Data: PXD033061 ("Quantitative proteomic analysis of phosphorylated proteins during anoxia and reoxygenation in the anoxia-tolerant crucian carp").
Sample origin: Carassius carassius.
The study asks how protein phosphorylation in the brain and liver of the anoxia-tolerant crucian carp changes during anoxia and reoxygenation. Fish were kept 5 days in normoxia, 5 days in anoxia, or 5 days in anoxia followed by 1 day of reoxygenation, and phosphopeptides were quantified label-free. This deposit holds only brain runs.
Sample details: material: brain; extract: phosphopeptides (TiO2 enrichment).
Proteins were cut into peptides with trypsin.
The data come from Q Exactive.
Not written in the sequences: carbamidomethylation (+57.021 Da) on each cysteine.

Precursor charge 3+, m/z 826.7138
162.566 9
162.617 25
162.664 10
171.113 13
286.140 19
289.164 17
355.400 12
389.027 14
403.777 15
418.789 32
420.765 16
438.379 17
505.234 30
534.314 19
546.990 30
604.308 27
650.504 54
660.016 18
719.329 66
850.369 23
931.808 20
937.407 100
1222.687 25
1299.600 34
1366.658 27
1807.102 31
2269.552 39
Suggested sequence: AVDWIFSHLDDLESMDVSEGGR
Conf.: 0.90
Mods: none | Molecular formula: C107H160N28O38S | Theoretical neutral mass: 2477.1169 Da | Bonds covered: 9 of 21 | Neutral mass: 2477.120 Da | Residues the ladder does not order: A1-V2, W4-D11, L12-E13, S18-E19, G20-R22
Identified fragments:
162.566 9 none
162.617 25 none
162.664 10 none
171.113 13 b2
286.140 19 b3
289.164 17 y3
355.400 12 none
389.027 14 none
403.777 15 none
418.789 32 none
420.765 16 none
438.379 17 none
505.234 30 y5
534.314 19 none
546.990 30 none
604.308 27 y6
650.504 54 none
660.016 18 none
719.329 66 y7
850.369 23 y8
931.808 20 none
937.407 100 y9
1222.687 25 none
1299.600 34 b11
1366.658 27 none
1807.102 31 none
2269.552 39 none